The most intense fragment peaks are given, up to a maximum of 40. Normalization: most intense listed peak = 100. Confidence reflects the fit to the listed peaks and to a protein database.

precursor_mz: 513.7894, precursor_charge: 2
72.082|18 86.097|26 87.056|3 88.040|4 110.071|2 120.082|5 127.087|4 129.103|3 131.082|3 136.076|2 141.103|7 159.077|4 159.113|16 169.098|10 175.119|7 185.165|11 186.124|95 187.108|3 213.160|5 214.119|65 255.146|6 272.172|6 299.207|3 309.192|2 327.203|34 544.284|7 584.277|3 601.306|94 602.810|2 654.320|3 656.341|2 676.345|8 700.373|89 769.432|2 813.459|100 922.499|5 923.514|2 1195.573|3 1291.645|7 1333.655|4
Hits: {"NVLVGGNTPR": "99%"}
PTMs: none; Chemical formula: C43H75N15O14; Calculated mass: 1025.5618 Da; Precursor error: +2.4 ppm; Intensity explained: 85%; Backbone bonds with an ion: 6 of 9; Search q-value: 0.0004; Species: Homo sapiens; Precursor neutral mass: 1025.564 Da
Annotation: 72.08 is imm V, 86.10 is imm L/I, 87.06 is a1, 175.12 is y1, 185.17 is int(VL-CO), 186.12 is a2, 213.16 is int(VL), 214.12 is b2, 255.15 is y2-NH3, 272.17 is y2, 299.21 is a3, 309.19 is b3-H2O, 327.20 is b3, 544.28 is y5, 584.28 is y6-NH3, 601.31 is y6, 700.37 is y7, 813.46 is y8

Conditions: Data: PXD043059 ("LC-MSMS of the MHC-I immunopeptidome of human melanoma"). The sample analysed here came from Homo sapiens. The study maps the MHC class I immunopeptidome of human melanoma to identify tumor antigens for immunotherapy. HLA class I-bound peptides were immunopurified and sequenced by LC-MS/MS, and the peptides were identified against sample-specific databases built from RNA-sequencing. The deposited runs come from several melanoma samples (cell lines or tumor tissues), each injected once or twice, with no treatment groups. Conditions of this sample: extract: MHC class I immunoprecipitated peptides. The peptides were measured without protease digestion. Tandem mass spectra were obtained on orbitrap.